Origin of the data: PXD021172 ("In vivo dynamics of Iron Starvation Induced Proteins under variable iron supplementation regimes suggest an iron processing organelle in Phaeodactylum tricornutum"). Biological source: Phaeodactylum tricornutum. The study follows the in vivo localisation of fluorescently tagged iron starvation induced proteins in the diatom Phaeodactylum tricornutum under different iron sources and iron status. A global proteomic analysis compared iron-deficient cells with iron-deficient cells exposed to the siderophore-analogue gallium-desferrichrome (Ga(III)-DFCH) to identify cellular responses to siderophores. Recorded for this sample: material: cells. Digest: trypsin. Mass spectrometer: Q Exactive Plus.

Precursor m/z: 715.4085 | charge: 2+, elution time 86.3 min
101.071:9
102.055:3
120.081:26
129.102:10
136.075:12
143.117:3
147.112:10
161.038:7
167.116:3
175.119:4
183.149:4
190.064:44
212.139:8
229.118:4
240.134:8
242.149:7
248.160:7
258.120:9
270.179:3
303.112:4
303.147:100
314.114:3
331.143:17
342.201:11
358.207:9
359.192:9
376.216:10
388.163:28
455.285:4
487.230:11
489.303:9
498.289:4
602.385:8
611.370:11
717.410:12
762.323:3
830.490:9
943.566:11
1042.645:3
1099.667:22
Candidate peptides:
* [Carbamidomethyl]-C[Carbamidomethyl]IGVLLDLIQTK (confidence 0.50)
Precursor neutral mass: 1428.802 Da
Fragment ions: 101.071 [imm. Q] | 129.102 [y1-18] | 147.112 [y1] | 190.064 [a1] | 229.118 [internal LD] | 242.149 [internal IQ] | 248.160 [y2] | 270.179 [internal IGV] | 303.147 [a2] | 331.143 [b2] | 342.201 [internal LLD] | 358.207 [y3-18] | 359.192 [y3-17] | 376.216 [y3] | 388.163 [b3] | 455.285 [internal LLDL] | 487.230 [b4] | 489.303 [y4] | 602.385 [y5] | 717.410 [y6] | 830.490 [y7] | 943.566 [y8] | 1042.645 [y9] | 1099.667 [y10]